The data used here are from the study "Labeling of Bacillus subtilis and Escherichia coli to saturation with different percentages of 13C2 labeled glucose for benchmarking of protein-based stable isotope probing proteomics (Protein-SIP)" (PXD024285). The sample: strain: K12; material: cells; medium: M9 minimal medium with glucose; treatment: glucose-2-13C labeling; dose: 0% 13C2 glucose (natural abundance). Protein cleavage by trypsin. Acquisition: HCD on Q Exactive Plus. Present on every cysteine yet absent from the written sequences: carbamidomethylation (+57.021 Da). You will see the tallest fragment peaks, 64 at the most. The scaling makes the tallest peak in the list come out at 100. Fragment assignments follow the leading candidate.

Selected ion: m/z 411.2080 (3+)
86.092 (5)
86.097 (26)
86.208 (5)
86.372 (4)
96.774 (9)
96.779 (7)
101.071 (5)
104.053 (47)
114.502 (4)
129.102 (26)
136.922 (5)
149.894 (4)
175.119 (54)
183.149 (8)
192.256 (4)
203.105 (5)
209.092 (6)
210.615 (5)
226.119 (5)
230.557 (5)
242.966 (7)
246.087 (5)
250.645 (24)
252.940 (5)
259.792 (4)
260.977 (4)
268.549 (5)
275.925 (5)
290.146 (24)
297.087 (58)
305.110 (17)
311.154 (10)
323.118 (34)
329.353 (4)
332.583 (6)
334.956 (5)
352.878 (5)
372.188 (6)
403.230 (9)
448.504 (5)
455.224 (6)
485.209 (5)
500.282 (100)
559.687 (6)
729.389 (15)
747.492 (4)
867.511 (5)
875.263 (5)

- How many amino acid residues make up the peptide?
  It has 10 residues.

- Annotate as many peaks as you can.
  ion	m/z
imm L/I	86.10
imm Q	101.07
imm M	104.05
y1	175.12
internal-QP	226.12
b2	246.09
y4++	250.65
y2	290.15
internal-NKE	372.19
y3	403.23
y4	500.28
y6	729.39

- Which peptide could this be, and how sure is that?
  MNKETQPIDR, very high